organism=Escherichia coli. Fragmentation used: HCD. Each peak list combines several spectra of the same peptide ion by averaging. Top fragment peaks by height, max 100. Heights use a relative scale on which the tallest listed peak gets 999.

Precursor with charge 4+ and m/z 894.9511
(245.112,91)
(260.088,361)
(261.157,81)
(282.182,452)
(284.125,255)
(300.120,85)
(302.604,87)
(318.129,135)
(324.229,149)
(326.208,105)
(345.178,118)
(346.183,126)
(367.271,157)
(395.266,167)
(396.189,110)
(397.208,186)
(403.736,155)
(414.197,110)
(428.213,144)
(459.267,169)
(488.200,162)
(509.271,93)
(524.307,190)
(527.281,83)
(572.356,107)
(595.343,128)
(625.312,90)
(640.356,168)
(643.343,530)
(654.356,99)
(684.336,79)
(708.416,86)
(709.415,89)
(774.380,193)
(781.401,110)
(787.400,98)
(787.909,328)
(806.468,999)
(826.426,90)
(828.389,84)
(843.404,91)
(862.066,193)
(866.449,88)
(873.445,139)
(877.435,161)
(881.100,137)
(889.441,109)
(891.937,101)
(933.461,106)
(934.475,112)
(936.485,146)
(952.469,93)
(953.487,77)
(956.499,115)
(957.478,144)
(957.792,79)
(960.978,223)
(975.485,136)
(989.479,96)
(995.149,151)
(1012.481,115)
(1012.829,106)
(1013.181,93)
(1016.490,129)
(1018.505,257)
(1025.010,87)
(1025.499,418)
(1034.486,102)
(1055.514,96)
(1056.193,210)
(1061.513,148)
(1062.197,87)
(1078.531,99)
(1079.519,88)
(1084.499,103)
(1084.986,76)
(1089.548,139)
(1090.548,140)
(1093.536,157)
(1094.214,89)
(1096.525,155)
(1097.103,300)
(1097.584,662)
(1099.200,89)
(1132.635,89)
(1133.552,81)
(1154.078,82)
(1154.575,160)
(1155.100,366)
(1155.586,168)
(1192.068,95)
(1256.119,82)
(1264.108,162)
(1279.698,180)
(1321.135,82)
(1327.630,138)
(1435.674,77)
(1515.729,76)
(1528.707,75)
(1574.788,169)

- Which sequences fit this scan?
  APILEALNDLGYEKPSPIQAEC(+305.07)IPHLLNGR
P(correct): 99%
Not ruled out: -

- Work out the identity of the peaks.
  [(282.182, "b3"), (324.229, "PIL internal"), (346.183, "y3"), (367.271, "a4"), (395.266, "b4"), (403.736, "y7²⁺"), (414.197, "ALND internal"), (428.213, "EALN internal"), (459.267, "y4"), (524.307, "b5"), (572.356, "y5"), (595.343, "b6"), (708.416, "b7"), (709.415, "y6"), (806.468, "y7"), (828.389, "y12²⁺"), (933.461, "y14²⁺"), (1016.490, "y16-H2O²⁺"), (1018.505, "y25³⁺"), (1025.499, "y16²⁺"), (1061.513, "y26³⁺"), (1089.548, "y17²⁺"), (1099.200, "y27³⁺"), (1154.078, "y18²⁺"), (1154.575, "y18²⁺+i"), (1264.108, "y20²⁺"), (1321.135, "b22-NH3²⁺"), (1327.630, "y9")]

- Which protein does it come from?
  ATP-dependent RNA helicase DeaD (deaD, P0A9P6), residues 15 to 44.